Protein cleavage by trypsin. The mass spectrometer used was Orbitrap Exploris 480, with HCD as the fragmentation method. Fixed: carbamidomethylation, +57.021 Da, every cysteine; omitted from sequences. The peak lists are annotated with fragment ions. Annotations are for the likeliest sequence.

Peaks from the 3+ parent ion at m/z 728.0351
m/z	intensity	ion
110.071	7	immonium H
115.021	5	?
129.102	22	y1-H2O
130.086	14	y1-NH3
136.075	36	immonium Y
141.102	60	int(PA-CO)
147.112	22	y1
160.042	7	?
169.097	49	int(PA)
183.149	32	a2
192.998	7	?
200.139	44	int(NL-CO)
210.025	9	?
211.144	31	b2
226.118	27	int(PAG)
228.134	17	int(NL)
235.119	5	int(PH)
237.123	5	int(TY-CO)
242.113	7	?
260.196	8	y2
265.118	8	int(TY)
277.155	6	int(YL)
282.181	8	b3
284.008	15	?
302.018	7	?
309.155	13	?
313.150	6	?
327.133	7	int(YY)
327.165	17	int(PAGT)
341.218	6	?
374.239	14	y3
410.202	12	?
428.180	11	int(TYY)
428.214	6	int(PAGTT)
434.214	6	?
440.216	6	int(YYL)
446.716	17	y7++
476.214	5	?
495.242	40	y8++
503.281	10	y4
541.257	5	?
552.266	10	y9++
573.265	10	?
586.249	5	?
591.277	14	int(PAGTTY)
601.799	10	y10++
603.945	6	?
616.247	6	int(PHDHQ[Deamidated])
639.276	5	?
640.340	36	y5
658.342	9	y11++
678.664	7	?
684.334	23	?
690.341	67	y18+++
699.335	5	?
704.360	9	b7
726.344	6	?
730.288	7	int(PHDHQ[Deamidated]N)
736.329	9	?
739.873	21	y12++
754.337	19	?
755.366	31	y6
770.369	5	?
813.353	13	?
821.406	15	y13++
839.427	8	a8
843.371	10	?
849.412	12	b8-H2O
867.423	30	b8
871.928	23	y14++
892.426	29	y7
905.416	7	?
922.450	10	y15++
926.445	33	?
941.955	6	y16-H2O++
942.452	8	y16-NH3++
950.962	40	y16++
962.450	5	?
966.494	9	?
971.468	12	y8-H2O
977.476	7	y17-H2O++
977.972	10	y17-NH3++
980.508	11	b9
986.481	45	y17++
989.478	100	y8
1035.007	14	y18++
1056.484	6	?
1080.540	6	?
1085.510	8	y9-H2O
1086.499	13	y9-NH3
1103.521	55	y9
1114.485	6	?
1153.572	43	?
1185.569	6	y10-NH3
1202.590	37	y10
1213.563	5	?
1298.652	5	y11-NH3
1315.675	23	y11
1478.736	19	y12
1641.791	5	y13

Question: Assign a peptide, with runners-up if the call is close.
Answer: IPAGTTYYLVNPHDHQ[Deamidated]NLK
Estimated probability: 95%
Next best: none